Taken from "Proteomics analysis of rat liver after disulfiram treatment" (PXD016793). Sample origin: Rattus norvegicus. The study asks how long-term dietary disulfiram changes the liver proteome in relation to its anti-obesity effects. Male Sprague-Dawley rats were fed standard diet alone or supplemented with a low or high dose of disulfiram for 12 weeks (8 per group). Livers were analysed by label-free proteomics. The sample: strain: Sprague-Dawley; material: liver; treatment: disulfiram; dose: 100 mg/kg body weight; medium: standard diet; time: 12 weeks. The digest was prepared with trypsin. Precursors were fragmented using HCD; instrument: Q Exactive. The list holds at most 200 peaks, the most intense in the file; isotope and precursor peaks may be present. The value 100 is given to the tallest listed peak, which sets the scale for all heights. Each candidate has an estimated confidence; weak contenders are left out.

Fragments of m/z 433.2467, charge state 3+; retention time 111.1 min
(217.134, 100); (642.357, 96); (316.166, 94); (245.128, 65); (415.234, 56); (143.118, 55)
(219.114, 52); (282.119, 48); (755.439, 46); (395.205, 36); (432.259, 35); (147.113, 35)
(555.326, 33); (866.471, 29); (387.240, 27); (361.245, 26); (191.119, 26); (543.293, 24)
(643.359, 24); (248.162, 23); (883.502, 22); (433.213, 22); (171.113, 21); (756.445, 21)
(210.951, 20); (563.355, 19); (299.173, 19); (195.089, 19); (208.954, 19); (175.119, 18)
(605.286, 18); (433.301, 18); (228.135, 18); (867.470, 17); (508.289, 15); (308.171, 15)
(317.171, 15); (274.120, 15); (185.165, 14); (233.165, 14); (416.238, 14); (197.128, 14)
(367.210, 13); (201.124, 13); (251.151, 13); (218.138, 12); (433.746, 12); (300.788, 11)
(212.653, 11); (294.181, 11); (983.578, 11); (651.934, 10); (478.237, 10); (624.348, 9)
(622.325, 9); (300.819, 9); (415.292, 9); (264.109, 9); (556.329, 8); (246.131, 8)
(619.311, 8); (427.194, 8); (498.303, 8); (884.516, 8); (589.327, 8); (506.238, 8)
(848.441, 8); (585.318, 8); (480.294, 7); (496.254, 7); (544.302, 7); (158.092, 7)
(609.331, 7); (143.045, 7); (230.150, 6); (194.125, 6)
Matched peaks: 147.11: y1 | 248.16: y2 | 361.25: y3 | 498.30: y4 | 555.33: y5 | 642.36: y6 | 755.44: y7 | 883.50: y8 | 245.13: b2 | 316.17: b3 | 415.23: b4 | 543.29: b5 | 230.15: y2-H2O | 480.29: y4-H2O | 624.35: y6-H2O | 866.47: y8-NH3 | 217.13: a2 | 387.24: a4 | 143.12: int. AV-CO | 171.11: int. AV | 191.12: int. FA-CO | 195.09: int. GH | 201.12: int. LS | 219.11: int. FA | 228.14: int. VQ | 251.15: int. HL | 264.11: int. SGH-H2O | 282.12: int. SGH | 299.17: int. AVQ | 308.17: int. GHL | 395.21: int. LSGH | 218.14: a2 isotope | 246.13: b2 isotope | 317.17: b3 isotope | 416.24: b4 isotope | 544.30: b5 isotope | 556.33: y5 isotope | 643.36: y6 isotope | 756.45: y7 isotope | 867.47: y8-NH3 isotope
Sequence: PFAVQLSGHLTK, 99%
Modifications: none; Chemical formula: C60H96N16O16; Monoisotopic mass: 1296.7190 Da; Bond coverage: 10 of 11; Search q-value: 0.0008; Species: Rattus norvegicus; Peptide ends: one end was not made by the enzyme; Order not shown by the fragments: P1-F2